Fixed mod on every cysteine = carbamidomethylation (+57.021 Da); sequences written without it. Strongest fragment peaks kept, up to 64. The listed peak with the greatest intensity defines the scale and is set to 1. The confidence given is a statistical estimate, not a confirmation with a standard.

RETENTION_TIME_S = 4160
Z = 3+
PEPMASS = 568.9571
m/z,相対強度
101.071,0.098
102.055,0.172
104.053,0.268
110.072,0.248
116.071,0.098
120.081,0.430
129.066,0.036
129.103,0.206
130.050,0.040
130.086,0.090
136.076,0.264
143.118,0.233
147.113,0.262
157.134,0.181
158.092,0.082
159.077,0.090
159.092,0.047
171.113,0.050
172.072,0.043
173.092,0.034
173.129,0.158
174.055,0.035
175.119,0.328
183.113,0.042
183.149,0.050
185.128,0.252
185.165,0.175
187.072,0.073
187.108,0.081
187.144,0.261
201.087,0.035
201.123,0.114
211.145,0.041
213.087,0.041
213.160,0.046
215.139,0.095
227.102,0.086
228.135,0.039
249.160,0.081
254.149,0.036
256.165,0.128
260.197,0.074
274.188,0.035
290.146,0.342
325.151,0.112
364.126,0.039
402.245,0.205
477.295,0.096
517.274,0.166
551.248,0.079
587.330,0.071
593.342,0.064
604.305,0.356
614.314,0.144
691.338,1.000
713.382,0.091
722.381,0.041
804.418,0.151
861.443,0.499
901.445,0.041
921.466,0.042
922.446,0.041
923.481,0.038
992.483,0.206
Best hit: LAAVDSGVMGISSDQVR
How sure: very strong
Also possible: none in contention
Mods: none
Elemental formula: C70H121N21O26S
Calculated mass: 1703.8512 Da
Mass error: -1.0 ppm
Intensity explained: 53%
Backbone bonds with an ion: 12 of 16
Neutral mass: 1703.849 Da
Peak labels: 175.119 y1, 274.188 y2, 402.245 y3, 517.274 y4, 604.305 y5, 691.338 y6, 804.418 y7, 861.443 y8, 992.483 y9, 185.128 b2, 256.165 b3, 614.314 b7, 713.382 b8, 901.445 b10, 158.092 y1-NH3, 157.134 a2, 143.118 AV-CO internal, 171.113 AV internal, 173.129 IS-CO internal, 183.113 IS-H2O internal, 201.123 IS internal, 228.135 QV internal, 101.071 Imm-Q, 104.053 Imm-M

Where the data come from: Sample origin: Homo sapiens. Sample conditions: material: saliva; clinical group: healthy; fraction: 4. Precursors were fragmented using HCD.